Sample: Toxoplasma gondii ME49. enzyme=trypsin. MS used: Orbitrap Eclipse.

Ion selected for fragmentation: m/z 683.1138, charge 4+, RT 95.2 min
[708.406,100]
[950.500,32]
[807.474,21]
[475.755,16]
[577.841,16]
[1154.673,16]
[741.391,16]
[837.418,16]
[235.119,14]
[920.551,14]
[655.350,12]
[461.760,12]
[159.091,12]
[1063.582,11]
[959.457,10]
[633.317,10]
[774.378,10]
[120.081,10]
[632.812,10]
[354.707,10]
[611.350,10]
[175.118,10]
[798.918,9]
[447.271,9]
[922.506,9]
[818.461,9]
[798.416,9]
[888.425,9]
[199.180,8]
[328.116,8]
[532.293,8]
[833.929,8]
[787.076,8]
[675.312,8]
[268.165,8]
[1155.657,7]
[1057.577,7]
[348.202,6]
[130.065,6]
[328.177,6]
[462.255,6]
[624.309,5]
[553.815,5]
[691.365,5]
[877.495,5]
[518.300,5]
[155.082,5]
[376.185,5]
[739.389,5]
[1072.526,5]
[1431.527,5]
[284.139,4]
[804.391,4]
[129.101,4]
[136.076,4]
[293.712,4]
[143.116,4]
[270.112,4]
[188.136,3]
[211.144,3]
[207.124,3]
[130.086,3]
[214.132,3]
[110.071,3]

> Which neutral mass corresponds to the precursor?
Using (m/z − 1.00728) × 4, the mass is 2728.426 Da.

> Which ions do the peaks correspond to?
175.118 [y1 +R], 611.350 [y5], 708.406 [y6 +P], 354.707 [y6++], 807.474 [y7 +V], 920.551 [y8 +L], 1154.673 [y10 +PH], 577.841 [y10++], 462.255 [y12+++ +DD], 741.391 [y13++ +P], 798.416 [y14++ +N], 833.929 [y15++ +A], 214.132 [b2 +GR], 837.418 [b7], 950.500 [b8 +L], 475.755 [b8++], 1063.582 [b9 +L], 532.293 [b9++], 739.389 [b20+++], 922.506 [a8], 155.082 [PG internal], 207.124 [PH-CO internal], 211.144 [PL internal], 235.119 [PH internal], 268.165 [PGL internal], 284.139 [PW internal], 328.116 [PDD internal], 348.202 [PHL internal], 447.271 [PHLV internal], 675.312 [PDDPHL internal], 110.071 [immonium H], 159.091 [immonium W], 798.918 [y14++ iso1]

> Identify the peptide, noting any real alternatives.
{"GRPWWPGLLANPDDPHLVPPLPER": "99%"}

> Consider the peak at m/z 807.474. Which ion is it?
m/z 807.474 is identified as y7, representing the last 7 residues (VPPLPER), charge 1+.

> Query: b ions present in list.
b2, b7, b8, b9 and b20.

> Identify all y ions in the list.
y1, y5, y6, y7, y8, y10, y12, y13, y14 and y15.